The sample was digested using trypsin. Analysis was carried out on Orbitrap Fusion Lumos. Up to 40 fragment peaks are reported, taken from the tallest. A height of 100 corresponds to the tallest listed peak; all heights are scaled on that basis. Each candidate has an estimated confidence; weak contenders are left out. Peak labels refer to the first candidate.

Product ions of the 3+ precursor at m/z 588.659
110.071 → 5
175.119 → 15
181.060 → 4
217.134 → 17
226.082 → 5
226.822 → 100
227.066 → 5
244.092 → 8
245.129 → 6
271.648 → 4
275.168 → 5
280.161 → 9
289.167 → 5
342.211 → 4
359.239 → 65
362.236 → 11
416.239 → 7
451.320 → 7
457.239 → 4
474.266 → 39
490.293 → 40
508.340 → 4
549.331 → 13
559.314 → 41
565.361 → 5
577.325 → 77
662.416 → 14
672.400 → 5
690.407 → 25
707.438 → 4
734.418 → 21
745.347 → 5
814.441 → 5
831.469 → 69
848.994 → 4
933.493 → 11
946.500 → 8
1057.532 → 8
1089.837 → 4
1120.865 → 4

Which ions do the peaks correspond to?
175.119	y1 +R
359.239	y3 +AL
474.266	y4 +N[Deamidated]
734.418	y6 +FL
831.469	y7 +P
416.239	y7++
946.500	y8 +D
362.236	b1 +[TMTpro]-G
490.293	b2 +Q
577.325	b3 +S
690.407	b4 +L
933.493	b6 +QD
342.211	y3-NH3
457.239	y4-NH3
814.441	y7-NH3
1057.532	y9-NH3
559.314	b3-H2O
672.400	b4-H2O
549.331	a3
662.416	a4
217.134	internal PF-CO
244.092	internal QD
245.129	internal PF

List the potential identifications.
[TMTpro]-GQSLQDPFLN[Deamidated]ALR (confidence 0.99)